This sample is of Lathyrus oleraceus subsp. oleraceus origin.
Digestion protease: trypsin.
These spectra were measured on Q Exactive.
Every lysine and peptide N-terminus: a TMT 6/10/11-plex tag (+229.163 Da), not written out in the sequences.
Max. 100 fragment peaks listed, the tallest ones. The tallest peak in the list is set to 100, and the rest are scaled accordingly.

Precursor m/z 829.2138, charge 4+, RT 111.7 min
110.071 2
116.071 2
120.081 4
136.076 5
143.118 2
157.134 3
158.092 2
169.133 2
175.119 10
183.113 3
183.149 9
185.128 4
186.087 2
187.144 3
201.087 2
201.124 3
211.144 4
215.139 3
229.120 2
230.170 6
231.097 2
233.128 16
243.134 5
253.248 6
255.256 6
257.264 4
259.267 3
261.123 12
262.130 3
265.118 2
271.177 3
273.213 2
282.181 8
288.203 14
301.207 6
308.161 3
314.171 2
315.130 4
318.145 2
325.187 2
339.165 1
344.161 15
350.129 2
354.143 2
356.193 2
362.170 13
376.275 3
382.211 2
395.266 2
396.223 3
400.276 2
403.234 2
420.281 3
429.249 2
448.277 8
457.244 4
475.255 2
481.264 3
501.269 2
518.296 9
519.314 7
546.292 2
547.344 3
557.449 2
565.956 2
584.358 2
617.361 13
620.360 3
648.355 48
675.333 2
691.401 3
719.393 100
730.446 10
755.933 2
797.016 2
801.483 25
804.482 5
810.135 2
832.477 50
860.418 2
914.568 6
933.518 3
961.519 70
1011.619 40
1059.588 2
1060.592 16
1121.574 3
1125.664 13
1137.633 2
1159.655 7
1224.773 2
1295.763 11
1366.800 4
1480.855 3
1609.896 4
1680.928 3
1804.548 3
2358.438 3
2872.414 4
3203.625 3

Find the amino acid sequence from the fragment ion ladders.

Neutral mass 3312.826 Da (precursor m/z 829.2138, 4+).

The y ladder begins at 19.018 (water plus a proton) and is read from the C-terminus:
y1 175.119: +156.101 = R
y2 288.203: +113.084 = L/I
y4 518.296: +230.093 = a gap that fits E + T, or M + V (order open)
y5 617.361: +99.065 = V
y6 730.446: +113.085 = L/I
y7 801.483: +71.037 = A
y8 914.568: +113.085 = L/I
y9 1011.619: +97.051 = P
y10 1125.664: +114.045 = N
y12 1295.763: +170.099 = a gap that fits A + V, or G + L/I (order open)
y13 1366.800: +71.037 = A
y14 1480.855: +114.055 = N
y15 1609.896: +129.041 = E
y16 1680.928: +71.032 = A
Step from the final y ion to the whole peptide (MH+): 1632.91 = a gap, not read here

b ladder, read from the N-terminal end, beginning with a proton (1.007):
b1 301.207: +300.200 = A with the terminal +229.16
b2 448.277: +147.070 = F
b3 519.314: +71.037 = A
b4 648.355: +129.041 = E
b5 719.393: +71.038 = A
b6 832.477: +113.084 = L/I
b7 961.519: +129.042 = E
b8 1060.592: +99.073 = V
b9 1159.655: +99.063 = V

The complement of y 1680.928 lies 474.26 from b 1159.655: a gap, not read here

So far the sequence reads AFAEALEVV[gap 474.26]AENA[gap 170.099]NPLALV[gap 230.093]LR, with masses in place of the unread parts. Mass does not tell L from I, so L stands for either.

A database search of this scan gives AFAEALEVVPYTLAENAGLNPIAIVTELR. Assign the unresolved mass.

Gap 474.26 -> PYTL (474.248)
Gap 170.099 -> GL (170.106)
Gap 230.093 -> TE (230.090)
Its calculated mass is 3312.817 Da, and the precursor gives 3312.826.

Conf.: secure, 99%
Fragment matches:
175.119	y1 +R
288.203	y2 +L
518.296	y4 +TE
617.361	y5 +V
730.446	y6 +I
801.483	y7 +A
914.568	y8 +I
1011.619	y9 +P
1125.664	y10 +N
1295.763	y12 +GL
1366.800	y13 +A
1480.855	y14 +N
1609.896	y15 +E
1680.928	y16 +A
301.207	b1 +A
448.277	b2 +F
519.314	b3 +A
648.355	b4 +E
719.393	b5 +A
832.477	b6 +L
961.519	b7 +E
1060.592	b8 +V
1159.655	b9 +V
158.092	y1-NH3
271.177	y2-NH3
501.269	y4-NH3
273.213	a1
420.281	a2
620.360	a4
691.401	a5
804.482	a6
933.518	a7
157.134	internal AL-CO
183.113	internal VT-H2O
183.149	internal PI-CO
185.128	internal AL
186.087	internal NA
187.144	internal TL-CO
201.087	internal AE
201.124	internal VT
211.144	internal PI
215.139	internal TL
229.120	internal EV
231.097	internal TE
233.128	internal PY-CO
243.134	internal LE
261.123	internal PY
265.118	internal YT
282.181	internal PIA
314.171	internal EAL
315.130	internal AEN
325.187	internal LNP
344.161	internal PYT-H2O
356.193	internal NAGL
362.170	internal PYT
382.211	internal GLNP
395.266	internal PIAI
396.223	internal NPIA
475.255	internal PYTL
546.292	internal PYTLA
675.333	internal PYTLAE
120.081	imm F
136.076	imm Y
230.170	cleaved tag